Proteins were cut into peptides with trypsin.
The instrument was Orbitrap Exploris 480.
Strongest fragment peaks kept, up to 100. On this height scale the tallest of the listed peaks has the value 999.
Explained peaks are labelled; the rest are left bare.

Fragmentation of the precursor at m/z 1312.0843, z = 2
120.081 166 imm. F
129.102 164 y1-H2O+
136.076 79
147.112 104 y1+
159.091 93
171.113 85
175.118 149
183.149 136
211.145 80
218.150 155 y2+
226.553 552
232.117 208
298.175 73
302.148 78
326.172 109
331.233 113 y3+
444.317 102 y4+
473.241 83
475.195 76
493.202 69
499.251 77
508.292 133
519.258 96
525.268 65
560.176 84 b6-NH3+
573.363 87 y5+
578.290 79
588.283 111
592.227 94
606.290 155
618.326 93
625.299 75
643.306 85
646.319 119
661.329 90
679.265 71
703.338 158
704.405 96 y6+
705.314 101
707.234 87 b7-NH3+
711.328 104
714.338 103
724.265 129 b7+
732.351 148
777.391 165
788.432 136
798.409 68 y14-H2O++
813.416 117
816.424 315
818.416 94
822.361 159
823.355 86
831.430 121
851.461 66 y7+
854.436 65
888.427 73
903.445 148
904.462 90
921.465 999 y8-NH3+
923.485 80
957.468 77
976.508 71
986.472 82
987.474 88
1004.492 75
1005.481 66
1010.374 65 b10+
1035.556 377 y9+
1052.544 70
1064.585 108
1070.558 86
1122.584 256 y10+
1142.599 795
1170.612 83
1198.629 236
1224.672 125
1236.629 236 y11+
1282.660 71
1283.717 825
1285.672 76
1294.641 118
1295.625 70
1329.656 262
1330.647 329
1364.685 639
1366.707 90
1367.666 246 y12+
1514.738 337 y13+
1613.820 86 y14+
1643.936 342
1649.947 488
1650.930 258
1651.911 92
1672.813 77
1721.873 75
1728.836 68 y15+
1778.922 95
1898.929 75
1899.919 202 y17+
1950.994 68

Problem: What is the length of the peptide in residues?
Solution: A total of 24 residues.

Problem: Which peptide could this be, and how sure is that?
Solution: SAGSC[Carbamidomethyl]NFGNDVFMNSPSFMELLAK
Posterior probability: 99%

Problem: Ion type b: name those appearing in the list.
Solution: b7 and b10.

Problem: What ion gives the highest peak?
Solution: Peak m/z 921.465 -> y8-NH3+: the last 8 residues (SFMELLAK), charge 1+ after loss of ammonia.